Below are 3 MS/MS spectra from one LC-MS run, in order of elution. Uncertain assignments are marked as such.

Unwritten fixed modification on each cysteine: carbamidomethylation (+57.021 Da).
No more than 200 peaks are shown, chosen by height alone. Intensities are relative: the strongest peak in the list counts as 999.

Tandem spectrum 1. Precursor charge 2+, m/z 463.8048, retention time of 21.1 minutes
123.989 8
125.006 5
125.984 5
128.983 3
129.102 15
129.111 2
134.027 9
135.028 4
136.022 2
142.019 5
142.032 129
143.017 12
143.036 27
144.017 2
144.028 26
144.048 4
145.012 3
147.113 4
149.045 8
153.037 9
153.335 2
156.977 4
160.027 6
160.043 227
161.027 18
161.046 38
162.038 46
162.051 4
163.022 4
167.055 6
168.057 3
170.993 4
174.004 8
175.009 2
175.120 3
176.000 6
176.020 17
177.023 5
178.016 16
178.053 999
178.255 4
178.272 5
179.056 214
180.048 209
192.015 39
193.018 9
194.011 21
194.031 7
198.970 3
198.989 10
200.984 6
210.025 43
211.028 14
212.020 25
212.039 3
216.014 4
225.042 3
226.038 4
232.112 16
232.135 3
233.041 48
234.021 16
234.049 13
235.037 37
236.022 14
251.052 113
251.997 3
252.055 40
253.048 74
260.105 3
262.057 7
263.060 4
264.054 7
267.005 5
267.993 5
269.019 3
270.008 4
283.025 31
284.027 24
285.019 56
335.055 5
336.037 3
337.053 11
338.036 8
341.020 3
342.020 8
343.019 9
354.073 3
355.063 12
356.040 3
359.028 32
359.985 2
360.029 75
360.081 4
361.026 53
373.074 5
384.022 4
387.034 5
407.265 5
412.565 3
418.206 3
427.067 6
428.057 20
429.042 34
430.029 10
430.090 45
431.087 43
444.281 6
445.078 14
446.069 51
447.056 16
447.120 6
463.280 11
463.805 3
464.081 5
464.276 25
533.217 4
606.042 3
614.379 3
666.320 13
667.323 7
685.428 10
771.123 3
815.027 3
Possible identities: {"IKAAVPSIK": "55%"}
Marked peaks: [(147.113, "y1"), (444.281, "y4"), (614.379, "y6"), (685.428, "y7"), (407.265, "y8²⁺"), (129.102, "y1-H2O"), (463.805, "prec²⁺")]

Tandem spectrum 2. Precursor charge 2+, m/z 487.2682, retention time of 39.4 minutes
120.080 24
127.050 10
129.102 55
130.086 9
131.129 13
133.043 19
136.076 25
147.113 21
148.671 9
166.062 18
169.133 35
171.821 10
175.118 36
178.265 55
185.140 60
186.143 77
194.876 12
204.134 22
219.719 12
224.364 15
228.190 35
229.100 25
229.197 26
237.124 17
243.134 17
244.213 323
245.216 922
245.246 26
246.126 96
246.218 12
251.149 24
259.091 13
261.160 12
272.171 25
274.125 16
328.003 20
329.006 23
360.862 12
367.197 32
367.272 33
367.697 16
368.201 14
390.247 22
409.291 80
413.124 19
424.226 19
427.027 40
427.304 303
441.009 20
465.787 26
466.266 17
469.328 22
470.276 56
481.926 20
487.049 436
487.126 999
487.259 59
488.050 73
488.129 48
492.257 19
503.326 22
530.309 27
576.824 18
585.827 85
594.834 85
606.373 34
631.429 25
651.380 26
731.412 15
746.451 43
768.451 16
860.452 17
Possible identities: {"IERAVEEK": "50%"}
Marked peaks: [(147.113, "y1"), (731.412, "y6"), (860.452, "y7"), (243.134, "b2"), (470.276, "b4"), (129.102, "y1-H2O"), (130.086, "y1-NH3")]

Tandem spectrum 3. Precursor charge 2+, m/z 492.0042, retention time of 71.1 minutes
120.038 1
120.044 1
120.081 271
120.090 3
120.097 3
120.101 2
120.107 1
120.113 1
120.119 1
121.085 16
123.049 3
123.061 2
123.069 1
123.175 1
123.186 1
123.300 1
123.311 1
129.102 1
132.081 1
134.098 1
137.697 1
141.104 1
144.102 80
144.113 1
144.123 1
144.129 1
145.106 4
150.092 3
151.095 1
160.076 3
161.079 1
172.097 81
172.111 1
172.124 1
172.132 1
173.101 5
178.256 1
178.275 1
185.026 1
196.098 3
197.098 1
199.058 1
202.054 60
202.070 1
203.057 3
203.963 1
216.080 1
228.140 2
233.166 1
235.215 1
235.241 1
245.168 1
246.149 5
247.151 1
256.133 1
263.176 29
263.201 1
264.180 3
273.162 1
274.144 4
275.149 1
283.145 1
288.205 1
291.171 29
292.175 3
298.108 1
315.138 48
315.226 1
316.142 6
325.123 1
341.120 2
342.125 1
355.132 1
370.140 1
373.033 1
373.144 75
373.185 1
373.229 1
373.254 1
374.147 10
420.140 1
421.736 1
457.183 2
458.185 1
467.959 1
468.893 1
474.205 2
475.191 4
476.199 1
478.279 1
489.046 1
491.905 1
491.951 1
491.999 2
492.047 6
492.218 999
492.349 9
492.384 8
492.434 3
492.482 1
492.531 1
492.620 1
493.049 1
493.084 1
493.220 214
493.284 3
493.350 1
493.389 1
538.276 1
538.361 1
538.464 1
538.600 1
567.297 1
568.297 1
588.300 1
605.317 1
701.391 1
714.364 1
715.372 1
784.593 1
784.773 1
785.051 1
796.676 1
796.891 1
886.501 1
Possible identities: none found

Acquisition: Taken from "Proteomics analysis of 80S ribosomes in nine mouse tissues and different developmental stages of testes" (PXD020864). Source species: Mus musculus. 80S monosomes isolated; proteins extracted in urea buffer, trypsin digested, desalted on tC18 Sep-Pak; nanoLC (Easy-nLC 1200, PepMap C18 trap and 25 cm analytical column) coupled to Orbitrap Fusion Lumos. The sample: material: brain; time: adult; extract: 80S ribosome (monosome) proteins. Protein cleavage by trypsin. The fragmentation method was HCD, and the measurements were made on Orbitrap Fusion Lumos.